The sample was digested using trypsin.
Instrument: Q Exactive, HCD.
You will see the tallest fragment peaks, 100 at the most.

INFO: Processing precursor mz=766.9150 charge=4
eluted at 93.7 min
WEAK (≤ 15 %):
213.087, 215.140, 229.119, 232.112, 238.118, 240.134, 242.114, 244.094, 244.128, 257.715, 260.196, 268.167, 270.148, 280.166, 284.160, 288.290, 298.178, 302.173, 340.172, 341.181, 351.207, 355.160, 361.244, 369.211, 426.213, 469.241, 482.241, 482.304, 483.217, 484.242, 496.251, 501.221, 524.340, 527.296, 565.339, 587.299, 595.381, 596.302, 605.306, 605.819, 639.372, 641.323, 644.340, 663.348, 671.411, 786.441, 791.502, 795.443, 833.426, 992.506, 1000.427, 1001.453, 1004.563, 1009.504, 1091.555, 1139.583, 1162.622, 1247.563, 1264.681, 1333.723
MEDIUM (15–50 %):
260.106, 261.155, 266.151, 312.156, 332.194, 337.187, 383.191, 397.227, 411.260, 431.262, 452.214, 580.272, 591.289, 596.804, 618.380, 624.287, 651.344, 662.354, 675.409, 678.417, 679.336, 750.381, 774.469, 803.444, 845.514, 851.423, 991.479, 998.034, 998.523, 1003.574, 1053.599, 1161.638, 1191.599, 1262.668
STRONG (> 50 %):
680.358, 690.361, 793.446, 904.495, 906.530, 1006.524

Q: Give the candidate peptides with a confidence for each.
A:
1. DPVAPTVLIFPPAADQVATGTVTIVC[+57.0215]VANK (confidence 99%)

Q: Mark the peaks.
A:
m/z 213.09: b2+
m/z 215.14: int. TI
m/z 232.11: int. VC[+57.0215]-CO
m/z 240.13: int. PAA
m/z 244.09: int. DQ
m/z 244.13: y2-NH3+
m/z 260.11: int. VC[+57.0215]
m/z 261.16: y2+
m/z 266.15: int. PPA
m/z 268.17: int. PVA
m/z 280.17: int. PTV-H2O
m/z 284.16: a3+
m/z 298.18: int. PTV
m/z 302.17: int. TVT
m/z 312.16: b3+
m/z 332.19: y3+
m/z 337.19: int. PPAA
m/z 355.16: int. PAAD
m/z 369.21: int. VAPT
m/z 383.19: b4+
m/z 411.26: int. PTVL
m/z 431.26: y4+
m/z 452.21: int. PPAAD
m/z 483.22: int. PAADQ
m/z 580.27: int. PPAADQ
m/z 591.29: y5+
m/z 662.35: b7-H2O+
m/z 671.41: int. PTVLIF
m/z 680.36: b7+
m/z 690.36: y6+
m/z 793.45: b8+
m/z 803.44: y7+
m/z 904.50: y8+
m/z 906.53: b9+
m/z 1003.57: y9+
m/z 1006.52: y20++
m/z 1053.60: b10+
m/z 1161.64: y11+
m/z 1262.67: y12+
m/z 1333.72: y13+

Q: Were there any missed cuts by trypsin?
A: No, none.

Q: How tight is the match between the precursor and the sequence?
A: Calculated m/z: 766.9151; error: -0.2 ppm.

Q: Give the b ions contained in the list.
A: b2, b3, b4, b7, b8, b9 and b10.

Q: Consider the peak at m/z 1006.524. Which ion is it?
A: m/z 1006.524: y20++, the last 20 residues (PPAADQVATGTVTIVCVANK), charge 2+.